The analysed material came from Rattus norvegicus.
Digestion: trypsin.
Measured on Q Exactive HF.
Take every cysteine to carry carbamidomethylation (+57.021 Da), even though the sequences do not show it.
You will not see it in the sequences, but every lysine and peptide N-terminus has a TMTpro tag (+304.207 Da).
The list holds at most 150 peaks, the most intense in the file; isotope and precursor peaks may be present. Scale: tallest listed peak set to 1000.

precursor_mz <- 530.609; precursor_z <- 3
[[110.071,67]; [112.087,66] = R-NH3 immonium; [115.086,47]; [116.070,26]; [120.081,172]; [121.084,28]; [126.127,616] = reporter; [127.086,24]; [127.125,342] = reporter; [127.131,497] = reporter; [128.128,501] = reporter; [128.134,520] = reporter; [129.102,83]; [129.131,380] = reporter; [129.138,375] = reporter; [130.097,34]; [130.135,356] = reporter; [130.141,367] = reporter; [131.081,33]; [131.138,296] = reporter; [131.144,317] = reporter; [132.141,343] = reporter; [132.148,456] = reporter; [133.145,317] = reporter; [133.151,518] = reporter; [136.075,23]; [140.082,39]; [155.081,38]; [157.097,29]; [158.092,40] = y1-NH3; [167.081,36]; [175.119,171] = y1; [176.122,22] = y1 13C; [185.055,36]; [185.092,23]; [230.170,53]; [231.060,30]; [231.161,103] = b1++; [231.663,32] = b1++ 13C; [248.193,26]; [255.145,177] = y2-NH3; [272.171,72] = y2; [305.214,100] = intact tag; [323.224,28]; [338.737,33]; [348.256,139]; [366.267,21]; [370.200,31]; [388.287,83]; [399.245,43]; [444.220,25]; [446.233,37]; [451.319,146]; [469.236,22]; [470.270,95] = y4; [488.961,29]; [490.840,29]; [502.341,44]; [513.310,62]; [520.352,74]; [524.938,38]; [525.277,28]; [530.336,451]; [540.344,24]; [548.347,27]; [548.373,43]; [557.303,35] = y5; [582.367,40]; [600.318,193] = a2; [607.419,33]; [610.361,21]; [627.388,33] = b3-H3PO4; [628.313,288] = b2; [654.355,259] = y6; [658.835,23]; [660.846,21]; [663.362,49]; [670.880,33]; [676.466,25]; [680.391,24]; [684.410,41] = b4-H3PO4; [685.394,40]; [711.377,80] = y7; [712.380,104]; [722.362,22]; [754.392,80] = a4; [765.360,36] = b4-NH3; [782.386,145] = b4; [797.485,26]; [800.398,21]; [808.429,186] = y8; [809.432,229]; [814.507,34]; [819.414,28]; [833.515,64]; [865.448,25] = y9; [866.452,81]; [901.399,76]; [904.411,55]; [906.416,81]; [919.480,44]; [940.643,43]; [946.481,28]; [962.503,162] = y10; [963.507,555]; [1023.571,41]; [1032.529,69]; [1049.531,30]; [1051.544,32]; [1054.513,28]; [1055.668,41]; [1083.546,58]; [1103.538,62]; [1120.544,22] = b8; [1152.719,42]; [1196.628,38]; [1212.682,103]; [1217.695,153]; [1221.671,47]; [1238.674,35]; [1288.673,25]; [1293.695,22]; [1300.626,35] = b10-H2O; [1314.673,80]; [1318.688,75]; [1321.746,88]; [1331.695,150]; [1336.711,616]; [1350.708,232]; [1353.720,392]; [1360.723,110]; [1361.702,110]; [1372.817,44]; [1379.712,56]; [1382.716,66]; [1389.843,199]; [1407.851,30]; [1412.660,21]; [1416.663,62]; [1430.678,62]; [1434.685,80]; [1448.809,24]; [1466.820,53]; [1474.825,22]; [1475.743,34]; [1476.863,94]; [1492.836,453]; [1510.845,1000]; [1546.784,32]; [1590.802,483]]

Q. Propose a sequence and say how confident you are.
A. RS[Phospho]PGPGPSPTPR (prob. 0.99)

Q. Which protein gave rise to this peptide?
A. Calmodulin regulated spectrin-associated protein family, member 3 (Camsap3, A0A8I6AHT4), residues 795 to 806.